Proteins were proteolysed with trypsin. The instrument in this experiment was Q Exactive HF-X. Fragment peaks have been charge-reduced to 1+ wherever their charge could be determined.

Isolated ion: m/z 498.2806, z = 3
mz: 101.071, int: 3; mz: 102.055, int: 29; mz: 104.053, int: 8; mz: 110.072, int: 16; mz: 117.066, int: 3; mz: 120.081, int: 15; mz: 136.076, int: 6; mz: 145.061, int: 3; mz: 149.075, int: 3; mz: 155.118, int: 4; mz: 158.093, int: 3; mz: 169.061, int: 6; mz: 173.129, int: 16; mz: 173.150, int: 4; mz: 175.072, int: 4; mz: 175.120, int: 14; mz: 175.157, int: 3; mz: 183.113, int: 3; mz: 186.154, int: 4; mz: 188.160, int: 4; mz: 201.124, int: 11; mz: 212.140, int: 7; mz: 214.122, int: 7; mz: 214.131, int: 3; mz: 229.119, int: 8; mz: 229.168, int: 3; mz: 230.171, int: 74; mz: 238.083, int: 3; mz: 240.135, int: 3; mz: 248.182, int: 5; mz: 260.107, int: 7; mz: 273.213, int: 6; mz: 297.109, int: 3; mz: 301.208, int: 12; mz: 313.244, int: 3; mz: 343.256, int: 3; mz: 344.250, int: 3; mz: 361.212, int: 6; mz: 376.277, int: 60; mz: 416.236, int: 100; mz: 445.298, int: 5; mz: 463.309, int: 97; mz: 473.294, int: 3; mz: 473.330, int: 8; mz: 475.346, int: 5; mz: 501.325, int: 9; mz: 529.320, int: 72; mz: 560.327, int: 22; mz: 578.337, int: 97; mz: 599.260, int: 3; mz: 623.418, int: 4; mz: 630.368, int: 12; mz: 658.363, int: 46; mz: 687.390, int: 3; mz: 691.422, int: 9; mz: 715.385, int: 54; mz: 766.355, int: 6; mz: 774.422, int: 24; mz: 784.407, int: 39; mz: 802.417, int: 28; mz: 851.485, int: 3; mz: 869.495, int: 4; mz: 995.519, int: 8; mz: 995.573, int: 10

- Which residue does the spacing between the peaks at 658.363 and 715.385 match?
  The spacing comes out at 57.022. That corresponds to glycine (G), residue mass 57.021.

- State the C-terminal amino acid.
  That is lysine (K).

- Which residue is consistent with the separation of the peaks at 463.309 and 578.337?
  That is a gap of 115.028, so it matches aspartate (D) (residue mass 115.027).

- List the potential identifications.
  [+229.1629]-ADLEGSLDSK[+229.1629]
Reliability: 99%
Competing matches: none

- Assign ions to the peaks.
  416.236  b2
578.337  y3
463.309  y2
230.171  intact tag
529.320  b3
376.277  y1
715.385  b5
658.363  b4
784.407  b6-H2O
102.055  imm E
802.417  b6
774.422  a6
560.327  y3-H2O
173.129  int. SL-CO
301.208  b1
630.368  a4
201.124  int. SL
501.325  a3
691.422  y4
229.119  int. DL
273.213  a1
445.298  y2-H2O
183.113  int. SL-H2O
117.066  int. GS-CO
687.390  a5
145.061  int. GS

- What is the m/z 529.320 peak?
  The peak at m/z 529.320 is the ion b3, which here means the first 3 residues (ADL), charge 1+.

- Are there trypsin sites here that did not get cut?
  No site was missed.

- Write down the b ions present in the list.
  b1, b2, b3, b4, b5 and b6.